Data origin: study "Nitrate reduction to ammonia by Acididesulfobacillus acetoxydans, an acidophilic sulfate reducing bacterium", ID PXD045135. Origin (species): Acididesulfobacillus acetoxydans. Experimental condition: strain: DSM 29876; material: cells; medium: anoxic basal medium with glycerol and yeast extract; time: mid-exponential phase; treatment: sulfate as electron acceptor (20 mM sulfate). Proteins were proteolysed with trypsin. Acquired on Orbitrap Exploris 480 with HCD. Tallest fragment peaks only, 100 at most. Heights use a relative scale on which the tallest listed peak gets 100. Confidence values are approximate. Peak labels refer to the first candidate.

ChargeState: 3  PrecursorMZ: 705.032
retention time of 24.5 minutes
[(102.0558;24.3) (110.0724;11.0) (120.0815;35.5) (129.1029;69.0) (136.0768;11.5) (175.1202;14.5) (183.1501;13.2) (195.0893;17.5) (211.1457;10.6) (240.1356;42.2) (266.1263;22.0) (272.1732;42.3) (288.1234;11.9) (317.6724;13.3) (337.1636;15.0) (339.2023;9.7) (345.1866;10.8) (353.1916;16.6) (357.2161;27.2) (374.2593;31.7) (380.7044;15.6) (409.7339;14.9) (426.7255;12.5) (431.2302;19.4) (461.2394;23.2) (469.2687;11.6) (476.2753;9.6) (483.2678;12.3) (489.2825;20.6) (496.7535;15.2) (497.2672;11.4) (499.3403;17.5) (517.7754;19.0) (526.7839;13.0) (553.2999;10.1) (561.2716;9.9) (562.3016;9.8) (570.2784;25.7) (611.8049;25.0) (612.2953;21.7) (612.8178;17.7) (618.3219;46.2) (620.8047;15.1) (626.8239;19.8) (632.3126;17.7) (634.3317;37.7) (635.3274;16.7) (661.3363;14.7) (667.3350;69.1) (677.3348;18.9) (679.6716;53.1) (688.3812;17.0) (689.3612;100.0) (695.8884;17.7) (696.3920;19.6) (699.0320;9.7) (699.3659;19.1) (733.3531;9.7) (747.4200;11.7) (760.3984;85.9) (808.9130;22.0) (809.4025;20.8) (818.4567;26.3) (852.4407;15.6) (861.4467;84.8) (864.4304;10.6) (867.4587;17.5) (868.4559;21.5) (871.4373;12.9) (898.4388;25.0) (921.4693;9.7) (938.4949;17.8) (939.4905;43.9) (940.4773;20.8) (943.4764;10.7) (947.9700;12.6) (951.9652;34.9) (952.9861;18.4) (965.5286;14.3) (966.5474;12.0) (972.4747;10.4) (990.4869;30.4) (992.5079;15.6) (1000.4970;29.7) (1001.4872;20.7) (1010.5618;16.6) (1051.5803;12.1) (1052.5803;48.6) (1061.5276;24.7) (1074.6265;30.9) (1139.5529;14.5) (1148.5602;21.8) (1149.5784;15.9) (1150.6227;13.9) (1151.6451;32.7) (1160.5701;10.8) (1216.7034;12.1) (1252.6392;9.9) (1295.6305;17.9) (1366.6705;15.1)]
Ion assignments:
ion	m/z
y3 +ARK	374.26
y4 +D	489.28
y5 +E	618.32
y6 +A	689.36
y6++	345.19
y7 +A	760.40
y7++	380.70
y8 +T	861.45
y8++	431.23
y9 +E	990.49
y10 +A	1061.53
y11 +S	1148.56
y12 +F	1295.63
y13 +A	1366.67
y15++ +HL	808.91
y18++ +SAQ	951.97
y19++ +P	1000.50
y19+++	667.34
b2 +IP	211.15
b5 +SAQ	497.27
b6 +H	634.33
b6++	317.67
b7 +L	747.42
b8 +A	818.46
b8++	409.73
b9 +F	965.53
b9++	483.27
b10++ +S	526.78
b11++ +A	562.30
b12 +E	1252.64
b12++	626.82
y1-H2O	129.10
y9-H2O	972.47
y16-NH3++	864.43
y18-NH3++	943.48
b10-H2O++	517.78
b11-H2O++	553.30
a2	183.15
prec-H2O+++	699.03
prec-NH3+++	699.37
int(SAE)	288.12
Imm-E	102.06
Imm-H	110.07
Imm-F	120.08
ID: IPSAQHLAFSAETAAEDARK
How sure: secure, 99%
Formula: C91H145N27O31
Calculated mass: 2112.0600 Da
Backbone bonds with an ion: 15 of 19
Source protein: Carbon monoxide dehydrogenase (DEACI_1305, A0A8S0WZ83)
Protein positions: 379-398
Observed mass: 2112.074 Da
Residues the ladder does not order: S3-Q5, A18-K20
Probably co-isolated: GHAAPVLYAALAEK, 2+, precursor 705.89. Ions: b2 195.09, b3 266.13, b4 337.16, y10 1074.63, y12 1216.70